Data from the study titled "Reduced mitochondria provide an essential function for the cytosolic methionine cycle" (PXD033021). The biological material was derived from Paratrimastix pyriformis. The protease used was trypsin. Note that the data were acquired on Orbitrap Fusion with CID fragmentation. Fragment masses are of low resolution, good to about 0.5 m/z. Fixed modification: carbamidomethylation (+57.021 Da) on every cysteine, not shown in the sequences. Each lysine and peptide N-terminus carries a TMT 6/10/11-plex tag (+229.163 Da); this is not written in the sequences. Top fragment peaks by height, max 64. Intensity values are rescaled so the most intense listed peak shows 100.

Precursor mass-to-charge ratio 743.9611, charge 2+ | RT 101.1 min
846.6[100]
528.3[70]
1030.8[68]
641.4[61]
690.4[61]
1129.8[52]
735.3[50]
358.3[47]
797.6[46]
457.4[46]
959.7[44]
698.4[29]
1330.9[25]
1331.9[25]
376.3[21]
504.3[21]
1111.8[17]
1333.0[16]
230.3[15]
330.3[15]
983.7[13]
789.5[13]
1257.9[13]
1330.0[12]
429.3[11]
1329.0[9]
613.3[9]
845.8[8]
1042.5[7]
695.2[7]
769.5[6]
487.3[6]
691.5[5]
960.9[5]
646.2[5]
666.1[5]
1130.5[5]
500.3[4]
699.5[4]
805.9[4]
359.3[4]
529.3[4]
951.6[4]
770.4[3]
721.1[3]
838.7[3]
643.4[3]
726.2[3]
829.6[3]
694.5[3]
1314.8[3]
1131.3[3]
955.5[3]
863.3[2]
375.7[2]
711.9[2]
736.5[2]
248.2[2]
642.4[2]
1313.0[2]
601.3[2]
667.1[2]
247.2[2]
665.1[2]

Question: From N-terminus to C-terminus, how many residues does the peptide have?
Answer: 9 amino acid residues.

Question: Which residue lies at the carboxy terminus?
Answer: K (lysine).

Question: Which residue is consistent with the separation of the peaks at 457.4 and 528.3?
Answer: Delta = 70.9; match: alanine (A) (residue mass 71.0).

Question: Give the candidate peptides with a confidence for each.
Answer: QVAIGVWQK
Estimated confidence: high

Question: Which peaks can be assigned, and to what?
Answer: y_1 = 376.3; y_2 = 504.3; y_3 = 690.4; y_4 = 789.5; y_5 = 846.6; y_6 = 959.7; y_7 = 1030.8; y_8 = 1129.8; b_1 = 358.3; b_2 = 457.4; b_3 = 528.3; b_4 = 641.4; b_5 = 698.4; b_6 = 797.6; b_7 = 983.7; b_8 = 1111.8; y_2-NH3 = 487.3; y_5-NH3 = 829.6; a_1 = 330.3; a_2 = 429.3; a_3 = 500.3; prec-H2O 2+ = 735.3; b_3 M+1 = 529.3; b_4 M+1 = 642.4; y_3 M+1 = 691.5; b_5 M+1 = 699.5

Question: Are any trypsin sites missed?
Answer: None.

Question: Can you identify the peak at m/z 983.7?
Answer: The peak at m/z 983.7 belongs to b_7, i.e. the first 7 residues (QVAIGVW), charge 1+.

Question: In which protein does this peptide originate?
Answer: valine--tRNA ligase (PAPYR_5117, A0ABQ8UM49), residues 1268 to 1276.

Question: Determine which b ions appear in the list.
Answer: b1, b2, b3, b4, b5, b6, b7 and b8.